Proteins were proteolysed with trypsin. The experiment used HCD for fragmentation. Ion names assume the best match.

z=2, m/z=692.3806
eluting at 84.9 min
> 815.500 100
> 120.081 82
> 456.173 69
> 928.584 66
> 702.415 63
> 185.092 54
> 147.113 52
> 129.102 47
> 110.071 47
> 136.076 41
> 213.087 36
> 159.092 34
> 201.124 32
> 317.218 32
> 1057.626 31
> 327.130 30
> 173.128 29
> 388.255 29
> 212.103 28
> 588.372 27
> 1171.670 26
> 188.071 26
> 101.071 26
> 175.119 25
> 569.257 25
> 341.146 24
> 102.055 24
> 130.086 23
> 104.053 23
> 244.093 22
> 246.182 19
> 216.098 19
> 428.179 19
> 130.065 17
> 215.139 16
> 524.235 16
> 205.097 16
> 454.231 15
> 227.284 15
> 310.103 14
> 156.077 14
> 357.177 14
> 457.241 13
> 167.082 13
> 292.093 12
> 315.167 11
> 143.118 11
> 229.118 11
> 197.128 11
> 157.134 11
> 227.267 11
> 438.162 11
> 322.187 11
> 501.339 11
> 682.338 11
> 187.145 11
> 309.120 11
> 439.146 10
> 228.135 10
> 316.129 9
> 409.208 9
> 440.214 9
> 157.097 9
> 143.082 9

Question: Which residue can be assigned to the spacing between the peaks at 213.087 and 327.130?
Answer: Spacing 114.043 -> asparagine (N), residue mass 114.043.

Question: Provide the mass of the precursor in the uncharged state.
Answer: 1382.747 Da; that is (m/z − 1.00728) times 2.

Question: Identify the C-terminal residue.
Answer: Residue: lysine (K).

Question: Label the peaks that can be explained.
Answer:
mz,ion
102.055,immonium E
129.102,y1-H2O
130.086,y1-NH3
143.082,internal-AA
147.113,y1
173.128,internal-SL-CO
185.092,a2
201.124,internal-SL
212.103,internal-PN
213.087,b2
216.098,internal-NE-CO
228.135,internal-LN
244.093,internal-NE
246.182,y2
309.120,b3-H2O
310.103,b3-NH3
315.167,internal-LNS
317.218,y3
327.130,b3
341.146,internal-PNE
357.177,internal-NEL
388.255,y4
428.179,a4
438.162,b4-H2O
439.146,b4-NH3
454.231,internal-PNEL
456.173,b4
501.339,y5
569.257,b5
588.372,y6
682.338,b6
702.415,y7
815.500,y8
928.584,y9
1057.626,y10
1171.670,y11

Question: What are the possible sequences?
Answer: DPNELLNSLAAVK (firm, 99%)

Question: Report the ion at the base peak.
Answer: The peak at m/z 815.500 is y8: the last 8 residues (LNSLAAVK), charge 1+.

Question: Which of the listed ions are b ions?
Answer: b2, b3, b4, b5 and b6.

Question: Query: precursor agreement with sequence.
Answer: We calculate m/z 692.3775, so the error is +4.4 ppm.

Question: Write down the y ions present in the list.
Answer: y1, y2, y3, y4, y5, y6, y7, y8, y9, y10 and y11.